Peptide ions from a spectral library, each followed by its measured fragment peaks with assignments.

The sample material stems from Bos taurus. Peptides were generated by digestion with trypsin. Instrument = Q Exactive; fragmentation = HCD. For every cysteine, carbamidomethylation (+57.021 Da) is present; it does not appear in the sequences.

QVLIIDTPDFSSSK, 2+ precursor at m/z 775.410
1096.512 = 100 (y10)
1041.998 = 86
216.694 = 84
341.218 = 76 (b3)
228.134 = 65 (b2)
200.140 = 65 (a2)
983.432 = 62 (y9)
766.405 = 52 (precursor-H2O²⁺)
767.350 = 49 (y7)
1209.605 = 49 (y11)
868.403 = 44 (y8)
1322.677 = 43 (y12)
242.151 = 41
323.208 = 31 (b3-H2O)
1098.511 = 27
183.112 = 26
285.108 = 25
324.193 = 22 (b3-NH3)
225.123 = 21
199.180 = 21
437.277 = 20 (b4-NH3)
838.443 = 20
147.112 = 20 (y1)
249.158 = 19
912.953 = 19
1126.534 = 19
977.477 = 19
175.119 = 18
454.302 = 18 (b4)
965.443 = 17
1033.500 = 17
299.138 = 17
210.124 = 17 (b2-H2O)
732.352 = 17
555.274 = 16 (y5)
304.004 = 16
303.971 = 16
1196.591 = 16
229.118 = 15 (int. ID)
257.114 = 15
1038.513 = 15
1267.631 = 14
802.423 = 14
922.459 = 14
913.940 = 14
159.092 = 13
1273.616 = 13
201.123 = 13 (int. ID-CO)
409.278 = 12
732.016 = 12
1224.573 = 11
790.890 = 11
1125.513 = 11
1078.530 = 11
1335.649 = 11
277.155 = 11
967.482 = 11
847.419 = 11
889.442 = 10
758.366 = 10
182.129 = 10
409.220 = 10
769.391 = 10
1211.583 = 10
Match probability: 0.99

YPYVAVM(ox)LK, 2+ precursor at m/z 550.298
643.340 = 100
215.797 = 49
230.114 = 39
468.765 = 37 (y8²⁺)
756.423 = 35
233.128 = 34 (a2)
676.409 = 32 (y6)
839.469 = 28 (y7)
261.124 = 28 (b2)
841.435 = 22
577.336 = 21 (y5)
343.197 = 21
775.474 = 19 (y7-CH4SO)
315.202 = 19
159.077 = 18
147.113 = 17 (y1)
175.119 = 17
185.165 = 17
260.197 = 16 (y2)
143.118 = 15
869.507 = 14
872.493 = 12
171.113 = 11
201.123 = 11
773.418 = 11
936.522 = 10 (y8)
688.396 = 10
629.380 = 10
304.003 = 9
448.746 = 9
612.406 = 9 (y6-CH4SO)
613.320 = 9
213.159 = 8
540.813 = 8
199.180 = 8
603.312 = 7
873.480 = 7
816.454 = 7
221.085 = 7
648.320 = 7
513.337 = 7 (y5-CH4SO)
185.092 = 6
242.149 = 6
185.129 = 6
228.134 = 6
322.172 = 6
183.149 = 6
761.405 = 6
173.127 = 6
431.228 = 6 (int. PYVA)
407.229 = 6 (y3)
628.379 = 6
658.385 = 5
686.343 = 5
157.134 = 5
776.462 = 5
436.766 = 5 (y8-CH4SO²⁺)
896.473 = 5
662.370 = 5
732.447 = 5
288.202 = 5
309.120 = 5
235.144 = 5
215.139 = 5
Match probability: 0.99

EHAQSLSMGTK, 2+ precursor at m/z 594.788
922.465 = 100 (y9)
249.098 = 86 (b2-H2O)
267.108 = 71 (b2)
585.782 = 56 (precursor-H2O²⁺)
216.420 = 44
723.369 = 42 (y7)
851.431 = 34 (y8)
530.269 = 33 (y10²⁺)
221.103 = 33
562.290 = 30
577.274 = 29
320.136 = 26 (b3-H2O)
147.113 = 26 (y1)
338.143 = 23 (b3)
244.092 = 22
523.257 = 22 (y5)
833.335 = 21
834.415 = 18
576.770 = 17
266.124 = 15
448.193 = 14 (b4-H2O)
305.181 = 14 (y3)
355.069 = 14
709.345 = 14
303.995 = 13
643.301 = 13
436.220 = 12 (y4)
636.329 = 12 (y6)
248.160 = 11 (y2)
946.435 = 10
738.342 = 10
642.967 = 10
858.442 = 10
258.144 = 9
166.061 = 8
155.093 = 8
337.160 = 8 (int. HAQ)
737.841 = 8
239.114 = 8 (a2)
492.229 = 7
867.386 = 7
835.407 = 7
240.136 = 7
735.340 = 7 (b7-H2O)
535.225 = 7 (b5-H2O)
676.327 = 7
761.347 = 6
416.211 = 6 (int. QSLS)
561.279 = 6
357.068 = 6
251.151 = 6
226.119 = 6
574.791 = 6
575.595 = 6
553.769 = 6
250.080 = 6
568.264 = 6
576.268 = 5
904.450 = 5 (y9-H2O)
574.295 = 5
1050.498 = 5
252.096 = 5
585.277 = 5
630.294 = 5
Match probability: 0.99

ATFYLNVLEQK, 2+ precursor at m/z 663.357
843.496 = 100 (y7)
730.410 = 87 (y6)
1006.557 = 87 (y8)
302.149 = 65 (b3-H2O)
173.129 = 57
285.090 = 51
201.123 = 50
283.144 = 47 (int. FY-CO)
517.297 = 40 (y4)
1153.625 = 39 (y9)
386.204 = 32 (y3-H2O)
562.325 = 31
173.092 = 30 (b2)
147.113 = 29 (y1)
311.138 = 28 (int. FY)
145.097 = 27 (a2)
404.212 = 26 (y3)
275.170 = 26 (y2)
736.899 = 26
558.295 = 25
893.443 = 24
1114.572 = 23
557.795 = 23
303.977 = 23
807.418 = 23
780.352 = 22
155.082 = 22 (b2-H2O)
867.468 = 21
270.145 = 20
227.175 = 20
199.180 = 20
680.356 = 20
1126.582 = 19
1136.571 = 18
616.362 = 17 (y5)
736.392 = 17
249.123 = 17 (int. TF)
221.128 = 16 (int. TF-CO)
1025.508 = 16
614.824 = 16
793.437 = 15
839.474 = 15
258.144 = 15 (y2-NH3)
327.203 = 15 (int. LNV)
879.468 = 15
954.488 = 14
921.481 = 14
455.226 = 14
1005.517 = 14
159.092 = 13
233.164 = 13
738.384 = 13
187.144 = 13
203.118 = 13
623.813 = 13
586.314 = 12
320.160 = 12 (b3)
1113.574 = 12
679.856 = 12
492.262 = 11
1026.558 = 11
920.499 = 11
226.119 = 11
699.879 = 11
Match probability: 0.99